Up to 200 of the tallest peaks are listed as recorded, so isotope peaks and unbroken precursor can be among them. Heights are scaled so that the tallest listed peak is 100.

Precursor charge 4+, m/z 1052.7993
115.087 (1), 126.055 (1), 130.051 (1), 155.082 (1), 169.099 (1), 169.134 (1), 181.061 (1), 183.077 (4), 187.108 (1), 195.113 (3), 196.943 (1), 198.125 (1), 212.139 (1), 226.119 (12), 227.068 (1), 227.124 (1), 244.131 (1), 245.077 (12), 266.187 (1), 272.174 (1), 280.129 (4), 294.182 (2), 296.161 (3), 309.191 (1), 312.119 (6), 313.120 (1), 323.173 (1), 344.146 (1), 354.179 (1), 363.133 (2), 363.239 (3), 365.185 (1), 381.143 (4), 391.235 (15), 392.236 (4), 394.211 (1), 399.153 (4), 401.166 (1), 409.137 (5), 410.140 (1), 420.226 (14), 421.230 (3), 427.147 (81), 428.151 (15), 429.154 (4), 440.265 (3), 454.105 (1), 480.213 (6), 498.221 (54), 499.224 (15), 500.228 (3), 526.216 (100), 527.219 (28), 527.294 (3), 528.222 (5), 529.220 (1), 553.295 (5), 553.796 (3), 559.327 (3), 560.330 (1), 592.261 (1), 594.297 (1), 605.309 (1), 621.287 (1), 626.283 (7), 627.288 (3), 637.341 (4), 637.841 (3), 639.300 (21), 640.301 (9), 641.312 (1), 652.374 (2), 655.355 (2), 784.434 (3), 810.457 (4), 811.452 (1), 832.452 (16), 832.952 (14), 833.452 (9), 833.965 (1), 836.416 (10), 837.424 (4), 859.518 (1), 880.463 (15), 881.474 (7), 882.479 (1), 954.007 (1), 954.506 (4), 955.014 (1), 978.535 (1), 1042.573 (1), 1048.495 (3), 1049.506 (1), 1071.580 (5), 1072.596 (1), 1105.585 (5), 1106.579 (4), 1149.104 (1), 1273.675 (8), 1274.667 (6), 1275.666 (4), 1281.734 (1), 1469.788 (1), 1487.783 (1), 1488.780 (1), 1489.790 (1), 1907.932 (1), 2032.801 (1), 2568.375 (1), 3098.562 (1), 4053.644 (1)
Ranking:
#1 [-17.0265]-QAEDVLPPTSDQPLPDTKPLPPPQPPPVPAPQPQQSPAPR [0.90]
PTMs: cyclisation to pyroglutamate on the N-terminus | Elemental formula: C190H295N49O59 | Calculated monoisotopic mass: 4207.1590 Da | Precursor error: +2.2 ppm | Matched intensity: 84% | Bond coverage: 14 of 39 | Organism: Homo sapiens | Precursor neutral mass: 4207.168 Da | Order not shown by the fragments: Q1-A2, P7-Q24, P27-V28, P29-A30, P31-Q32, P33-Q34, P37-A38, P39-R40
Assignments: y2 272.174; y4 440.265; y5 527.294; y6 655.355; y8 880.463; y10 1105.585; y10++ 553.295; y12 1273.675; y12++ 637.341; y14 1469.788; y16++ 832.452; b2 183.077; b3 312.119; b4 427.147; b5 526.216; b6 639.300; b4-H2O 409.137; b6-H2O 621.287; a2 155.082; a4 399.153; a5 498.221; internal PA 169.099; internal PP 195.113; internal QP-CO 198.125; internal QP 226.119; internal ED-H2O 227.068; internal ED 245.077; internal PPV 294.182; internal PPT 296.161; internal PPQ 323.173; internal EDV 344.146; internal QPQ 354.179; internal PPPV 391.235; internal PAPQ 394.211; internal PTSD 401.166; internal PPPQ 420.226; internal PPPVPA 559.327; internal PPTSDQ 626.283; internal QP iso1 227.124; b3 iso1 313.120; internal PPPV iso1 392.236; b4-H2O iso1 410.140; internal PPPQ iso1 421.230; b4 iso1 428.151; b4 iso2 429.154; a5 iso1 499.224; a5 iso2 500.228; b5 iso1 527.219; b5 iso2 528.222; y10++ iso1 553.796; internal PPPVPA iso1 560.330; internal PPTSDQ iso1 627.288; y12++ iso1 637.841; b6 iso1 640.301; y16++ iso1 832.952; y16++ iso2 833.452; y8 iso1 881.474; y8 iso2 882.479; y10 iso1 1106.579

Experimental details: The sample comes from Homo sapiens. Cleavage enzyme: trypsin. Peptides were fragmented with HCD.